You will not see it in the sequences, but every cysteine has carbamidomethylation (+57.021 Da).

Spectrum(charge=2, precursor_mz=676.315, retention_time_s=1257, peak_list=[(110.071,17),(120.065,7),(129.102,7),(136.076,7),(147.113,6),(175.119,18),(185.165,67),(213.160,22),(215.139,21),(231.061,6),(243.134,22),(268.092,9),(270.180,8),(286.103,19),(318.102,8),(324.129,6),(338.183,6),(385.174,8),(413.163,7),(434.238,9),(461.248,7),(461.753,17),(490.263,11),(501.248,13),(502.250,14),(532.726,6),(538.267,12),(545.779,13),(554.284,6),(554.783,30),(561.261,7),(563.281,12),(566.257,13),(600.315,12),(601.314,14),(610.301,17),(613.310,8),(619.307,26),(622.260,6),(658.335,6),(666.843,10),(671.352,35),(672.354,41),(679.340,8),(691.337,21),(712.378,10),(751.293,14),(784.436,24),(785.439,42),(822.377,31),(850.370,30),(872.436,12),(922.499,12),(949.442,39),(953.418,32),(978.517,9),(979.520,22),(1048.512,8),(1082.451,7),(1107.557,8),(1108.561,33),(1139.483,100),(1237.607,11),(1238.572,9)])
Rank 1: DTSVVVEMDNSR (85%)
PTMs: none
Formula: C53H90N16O23S
Monoisotopic mass: 1350.6085 Da
Matched intensity: 15%
Observed mass: 1350.615 Da
Labelled peaks: 175.119 -> y1, 286.103 -> b3-H2O, 385.174 -> b4-H2O, 502.250 -> b5, 601.314 -> b6, 622.260 -> y5, 751.293 -> y6, 850.370 -> y7, 949.442 -> y8, 1048.512 -> y9
Likely interfering peptide: LVGEMMQETSAR/2 at m/z 676.32, with 213.160 -> b2, 270.180 -> b3, 434.238 -> y4, 563.281 -> y5, 691.337 -> y6, 822.377 -> y7, 953.418 -> y8, 1139.483 -> y10

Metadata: The sample under study is from Scophthalmus maximus. Conditions of this sample: material: liver lipid droplets; time: 48 hours post-injection; treatment: PBS injection (control). Enzymatic digestion was performed using trypsin. The spectra come from Q Exactive HF, and fragmentation was by HCD.